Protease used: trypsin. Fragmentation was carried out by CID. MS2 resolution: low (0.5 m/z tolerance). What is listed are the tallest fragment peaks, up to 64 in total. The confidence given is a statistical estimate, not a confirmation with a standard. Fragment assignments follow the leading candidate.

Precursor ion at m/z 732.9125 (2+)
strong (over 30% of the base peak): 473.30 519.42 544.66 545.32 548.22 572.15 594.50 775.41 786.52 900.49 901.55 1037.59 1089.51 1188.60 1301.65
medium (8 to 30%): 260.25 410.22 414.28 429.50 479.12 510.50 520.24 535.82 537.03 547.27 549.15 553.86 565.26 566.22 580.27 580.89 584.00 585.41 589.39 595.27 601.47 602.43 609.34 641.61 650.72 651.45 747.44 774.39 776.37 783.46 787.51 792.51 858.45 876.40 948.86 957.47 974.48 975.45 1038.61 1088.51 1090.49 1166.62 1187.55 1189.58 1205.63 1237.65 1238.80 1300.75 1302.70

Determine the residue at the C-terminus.
The residue is lysine (K).

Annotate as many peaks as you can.
y_2 +LK (260.25), y_4 +NV (473.30), y_7 +ITV (786.52), y_8 +N (900.49), y_9 +H (1037.59), y_9^2 (519.42), y_10 +E (1166.62), y_10^2 (584.00), y_11 +A (1237.65), b_5 (565.26), b_7 +NI (792.51), b_10^2 +TVN (553.86), b_11 +V (1205.63), b_4-18 (410.22), b_5-18 (547.27), b_5-17 (548.22), b_7-18 (774.39), b_8-17 (876.40), b_9-18 (974.48), b_9-17 (975.45), b_10-18 (1088.51), b_10-17 (1089.51), b_11-18 (1187.55), b_11-17 (1188.60), b_12-18 (1300.75), b_12-17 (1301.65), b_5-17 isotope (549.15), y_7 isotope (787.51), y_8 isotope (901.55), y_9 isotope (1038.61), b_10-17 isotope (1090.49), b_11-17 isotope (1189.58), y_11 isotope (1238.80), b_12-17 isotope (1302.70)

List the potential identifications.
QVAEHNITVNVLK (very high)

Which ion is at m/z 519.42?
m/z 519.42, ion y_9^2, the last 9 residues (HNITVNVLK), charge 2+.

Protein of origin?
3-ketoacyl-ACP reductase (AZI86_08600, A0A150WRH3, Bdellovibrio bacteriovorus), residues 177 to 189; it is shared, with other genes numbering 1.

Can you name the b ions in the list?
b5, b7, b10 and b11.

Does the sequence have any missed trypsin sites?
None.